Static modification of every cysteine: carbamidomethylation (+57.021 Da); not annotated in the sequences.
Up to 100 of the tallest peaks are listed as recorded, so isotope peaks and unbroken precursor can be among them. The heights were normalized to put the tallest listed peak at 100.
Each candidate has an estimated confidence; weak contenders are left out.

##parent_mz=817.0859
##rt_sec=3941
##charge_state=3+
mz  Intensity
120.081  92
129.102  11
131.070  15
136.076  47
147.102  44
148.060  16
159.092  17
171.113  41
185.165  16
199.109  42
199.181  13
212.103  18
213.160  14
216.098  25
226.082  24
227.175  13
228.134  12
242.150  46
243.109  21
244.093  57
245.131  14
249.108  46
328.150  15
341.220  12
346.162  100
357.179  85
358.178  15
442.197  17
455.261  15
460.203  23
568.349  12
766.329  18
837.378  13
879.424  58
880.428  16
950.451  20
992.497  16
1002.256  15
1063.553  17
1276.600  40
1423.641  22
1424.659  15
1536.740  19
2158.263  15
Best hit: NEIMVAPDKDYFLIVIQNPTE (90%)
PTMs: none
Protein match: Dynein light chain roadblock-type 1 (DYNLRB1, Q9NP97)
Organism: Homo sapiens
Measured neutral mass: 2448.236 Da
Order not fixed by the main ion series: N1-E2, M4-Y11, I14-Q17
Annotation:
  120.081 Imm-F
  136.076 Imm-Y
  148.060 y1
  171.113 internal VA
  185.165 internal IV-CO
  199.109 internal PT
  199.181 internal LI-CO
  212.103 internal NP
  213.160 internal IV
  216.098 a2
  226.082 b2-H2O
  227.175 internal LI
  242.150 internal IQ
  243.109 internal QN
  244.093 b2
  245.131 internal IM
  249.108 y2
  328.150 y3-H2O
  341.220 internal VIQ
  346.162 y3
  357.179 b3
  442.197 y4-H2O
  455.261 internal VIQN
  460.203 y4
  1276.600 b11
  1423.641 b12
  1536.740 b13

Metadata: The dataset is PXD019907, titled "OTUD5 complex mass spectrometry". The biological source of the sample is Homo sapiens. The sample: strain: Hep3B; material: nuclear extract; genotype: stable Flag-OTUD5 overexpression; treatment: bait: Flag-OTUD5; medium: DMEM with 10% FBS; extract: anti-Flag M2 immunoprecipitation. Digestion: trypsin. Measured on Q Exactive HF (HCD).